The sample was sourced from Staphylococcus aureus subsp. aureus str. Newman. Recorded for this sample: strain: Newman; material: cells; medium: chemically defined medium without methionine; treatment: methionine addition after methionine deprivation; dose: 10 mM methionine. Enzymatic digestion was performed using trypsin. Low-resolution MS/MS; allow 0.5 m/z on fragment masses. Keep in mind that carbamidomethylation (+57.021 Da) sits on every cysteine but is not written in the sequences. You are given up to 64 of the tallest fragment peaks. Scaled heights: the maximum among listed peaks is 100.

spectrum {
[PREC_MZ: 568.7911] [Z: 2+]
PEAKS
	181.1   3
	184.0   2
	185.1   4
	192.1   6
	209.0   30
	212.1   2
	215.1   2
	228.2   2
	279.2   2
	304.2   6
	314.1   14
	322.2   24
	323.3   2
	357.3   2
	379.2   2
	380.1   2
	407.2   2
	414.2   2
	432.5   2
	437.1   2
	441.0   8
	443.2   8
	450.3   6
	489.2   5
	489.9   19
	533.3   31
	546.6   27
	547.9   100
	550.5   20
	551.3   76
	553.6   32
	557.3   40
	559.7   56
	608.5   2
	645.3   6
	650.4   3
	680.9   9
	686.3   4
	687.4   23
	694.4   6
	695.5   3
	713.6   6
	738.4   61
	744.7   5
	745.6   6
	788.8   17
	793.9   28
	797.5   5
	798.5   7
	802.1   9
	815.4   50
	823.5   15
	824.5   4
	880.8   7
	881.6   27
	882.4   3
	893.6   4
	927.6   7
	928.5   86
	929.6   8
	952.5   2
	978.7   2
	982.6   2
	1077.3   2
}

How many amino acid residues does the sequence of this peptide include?
It contains 9 residues.

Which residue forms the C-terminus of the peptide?
R, that is, arginine.

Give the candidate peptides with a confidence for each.
AHLQMLEER[Label:13C(6)15N(4)]
Match probability: 0.99

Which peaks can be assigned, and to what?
{"181.1": "a_2", "185.1": "y_1", "192.1": "b_2-NH3", "209.0": "b_2", "304.2": "b_3-H2O", "314.1": "y_2", "322.2": "b_3", "443.2": "y_3", "450.3": "b_4", "533.3": "y_8^2", "559.7": "parent-H2O^2", "687.4": "y_5", "694.4": "b_6", "695.5": "b_6 isotope", "797.5": "y_6-H2O", "798.5": "y_6-NH3", "815.4": "y_6", "823.5": "b_7", "824.5": "b_7 isotope", "928.5": "y_7", "929.6": "y_7 isotope", "952.5": "b_8"}